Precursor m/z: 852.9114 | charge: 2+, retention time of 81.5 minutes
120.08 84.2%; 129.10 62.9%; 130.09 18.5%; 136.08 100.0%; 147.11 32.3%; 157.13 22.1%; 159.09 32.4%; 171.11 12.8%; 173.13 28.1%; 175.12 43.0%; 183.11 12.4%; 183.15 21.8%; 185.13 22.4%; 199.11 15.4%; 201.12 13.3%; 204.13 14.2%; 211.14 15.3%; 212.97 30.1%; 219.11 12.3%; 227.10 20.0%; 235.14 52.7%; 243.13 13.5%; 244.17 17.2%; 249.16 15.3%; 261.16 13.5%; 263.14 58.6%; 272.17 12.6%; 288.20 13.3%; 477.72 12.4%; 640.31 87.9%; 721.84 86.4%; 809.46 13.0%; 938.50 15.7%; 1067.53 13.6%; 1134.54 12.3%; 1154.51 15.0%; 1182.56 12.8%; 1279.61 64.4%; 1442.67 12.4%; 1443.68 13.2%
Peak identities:
175.12	y1
288.20	y2
809.46	y6
938.50	y7
1067.53	y8
1182.56	y9
1279.61	y10
640.31	y10^2
1442.67	y11
721.84	y11^2
263.14	b2
235.14	a2
136.08	imm Y
1443.68	y11 M+1
ID: YVYPDEEYKETLR (almost certain, 99%)
Modified residues: none
Monoisotopic mass: 1703.8043 Da
Matched intensity: 50%
Bond coverage: 8 of 12
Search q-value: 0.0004
From protein: Delta-1-pyrroline-5-carboxylate dehydrogenase, mitochondrial (ALDH4A1, A7YWE4)
Protein positions: 456-468
Organism: Bos taurus
Termini: one end was not made by the enzyme

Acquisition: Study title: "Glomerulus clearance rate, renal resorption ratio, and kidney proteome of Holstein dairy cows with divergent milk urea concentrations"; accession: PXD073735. Species: Bos taurus. Sample conditions: strain: German Holstein; material: kidney cortex and medulla; medium: total mixed ration, 15% crude protein. Protease: trypsin. Instrument: Q Exactive HF.